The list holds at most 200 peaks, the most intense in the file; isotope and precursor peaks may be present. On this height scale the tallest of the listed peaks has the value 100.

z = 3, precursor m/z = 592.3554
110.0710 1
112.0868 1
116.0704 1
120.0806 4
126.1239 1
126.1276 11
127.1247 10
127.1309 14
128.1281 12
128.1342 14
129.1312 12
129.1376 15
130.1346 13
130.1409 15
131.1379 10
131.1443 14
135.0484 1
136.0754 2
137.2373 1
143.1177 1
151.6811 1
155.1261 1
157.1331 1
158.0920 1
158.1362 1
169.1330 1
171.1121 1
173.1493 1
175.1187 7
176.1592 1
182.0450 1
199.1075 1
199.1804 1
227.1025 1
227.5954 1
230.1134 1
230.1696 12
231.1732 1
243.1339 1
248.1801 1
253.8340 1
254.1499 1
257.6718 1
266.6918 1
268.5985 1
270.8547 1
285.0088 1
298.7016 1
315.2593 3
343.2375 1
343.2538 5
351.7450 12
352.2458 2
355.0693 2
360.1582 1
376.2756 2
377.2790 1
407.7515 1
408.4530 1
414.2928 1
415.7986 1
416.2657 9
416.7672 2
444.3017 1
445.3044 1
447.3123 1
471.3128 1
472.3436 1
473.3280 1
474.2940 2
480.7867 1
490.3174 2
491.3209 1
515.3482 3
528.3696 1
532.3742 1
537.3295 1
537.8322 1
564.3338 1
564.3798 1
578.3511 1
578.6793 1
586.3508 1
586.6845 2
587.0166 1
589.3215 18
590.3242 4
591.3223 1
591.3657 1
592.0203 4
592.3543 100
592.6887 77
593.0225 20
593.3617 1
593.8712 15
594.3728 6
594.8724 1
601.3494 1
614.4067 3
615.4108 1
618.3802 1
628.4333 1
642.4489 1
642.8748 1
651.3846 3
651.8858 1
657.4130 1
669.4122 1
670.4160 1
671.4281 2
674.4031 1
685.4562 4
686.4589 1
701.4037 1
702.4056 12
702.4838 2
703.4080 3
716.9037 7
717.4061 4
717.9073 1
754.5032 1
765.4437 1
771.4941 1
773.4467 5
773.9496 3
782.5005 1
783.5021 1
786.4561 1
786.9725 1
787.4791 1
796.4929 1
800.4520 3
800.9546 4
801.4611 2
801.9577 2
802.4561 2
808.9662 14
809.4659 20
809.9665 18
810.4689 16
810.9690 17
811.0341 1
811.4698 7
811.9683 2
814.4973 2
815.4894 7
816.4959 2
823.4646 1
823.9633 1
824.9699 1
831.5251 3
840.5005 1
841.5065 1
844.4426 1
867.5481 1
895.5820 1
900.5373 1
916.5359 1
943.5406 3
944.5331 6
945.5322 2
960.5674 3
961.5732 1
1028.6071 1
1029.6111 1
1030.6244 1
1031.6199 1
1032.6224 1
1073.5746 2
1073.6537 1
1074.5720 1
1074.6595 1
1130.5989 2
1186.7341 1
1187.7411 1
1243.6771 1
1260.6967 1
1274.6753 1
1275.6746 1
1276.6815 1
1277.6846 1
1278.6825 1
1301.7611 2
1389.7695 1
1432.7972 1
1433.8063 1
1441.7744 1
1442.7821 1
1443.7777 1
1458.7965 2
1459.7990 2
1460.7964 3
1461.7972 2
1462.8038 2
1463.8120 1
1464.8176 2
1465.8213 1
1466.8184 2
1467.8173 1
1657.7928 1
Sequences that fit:
1. [+229.1629]-LMDLLEEGLK[+229.1629]R (99%)
Mods: a TMT 6/10/11-plex tag on the N-terminus and a TMT 6/10/11-plex tag on K10
Calculated monoisotopic mass: 1774.0428 Da
Bonds covered: 10 of 10
Taxon: Mus musculus
Order taken from the database: none
Annotation: imm. R-NH3 (112.09) | tag reporter (126.12) | tag reporter (126.13) | tag reporter (127.12) | tag reporter (127.13) | tag reporter (128.13) | tag reporter (128.13) | tag reporter (129.13) | tag reporter (129.14) | tag reporter (130.13) | tag reporter (130.14) | tag reporter (131.14) | tag reporter (131.14) | int(GL-CO) (143.12) | y1-NH3+ (158.09) | int(GL) (171.11) | y1+ (175.12) | whole tag (230.17) | whole tag isotope (231.17) | int(LE) (243.13) | y2++ (266.69) | a1+ (315.26) | b1+ (343.25) | y4++ (351.75) | y4++ isotope (352.25) | int(MDL) (360.16) | y5-NH3++ (407.75) | y5++ (416.27) | y5++ isotope (416.77) | b2+ (474.29) | y6++ (480.79) | y2-NH3+ (515.35) | int(GLK[+229.1629]) (528.37) | y2+ (532.37) | y7++ (537.33) | y7++ isotope (537.83) | parent-H2O+++ (586.35) | parent-NH3+++ (586.68) | parent-NH3+++ isotope (587.02) | b3+ (589.32) | b3+ isotope (590.32) | b3+ 2nd isotope (591.32) | parent+++ (592.35) | parent+++ isotope (592.69) | parent+++ 2nd isotope (593.02) | parent+++ 3rd isotope (593.36) | y3-NH3+ (628.43) | y9-NH3++ (642.87) | y9++ (651.38) | y9++ isotope (651.89) | int(EGLK[+229.1629]) (657.41) | y4-NH3+ (685.46) | y4-NH3+ isotope (686.46) | b4+ (702.41) | y4+ (702.48) | b4+ isotope (703.41) | y10++ (716.90) | y10++ isotope (717.41) | y10++ 2nd isotope (717.91) | y5-NH3+ (814.50) | b5+ (815.49) | b5+ isotope (816.50) | y5+ (831.53) | a6+ (916.54) | y6-NH3+ (943.54) | b6+ (944.53) | b6+ isotope (945.53) | y6+ (960.57) | y6+ isotope (961.57) | b7+ (1073.57) | y7+ (1073.65) | b7+ isotope (1074.57) | y7+ isotope (1074.66) | b8+ (1130.60) | y8+ (1186.73) | y8+ isotope (1187.74) | b9+ (1243.68) | y9+ (1301.76) | y10+ (1432.80) | y10+ isotope (1433.81)

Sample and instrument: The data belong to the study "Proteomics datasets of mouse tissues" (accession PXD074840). The sample material stems from Mus musculus. Sample conditions: strain: C57BL/6N; sex: male and female mixed in TMT set. Enzymatic digestion was performed using trypsin. Instrument = Orbitrap Exploris 240; fragmentation = HCD.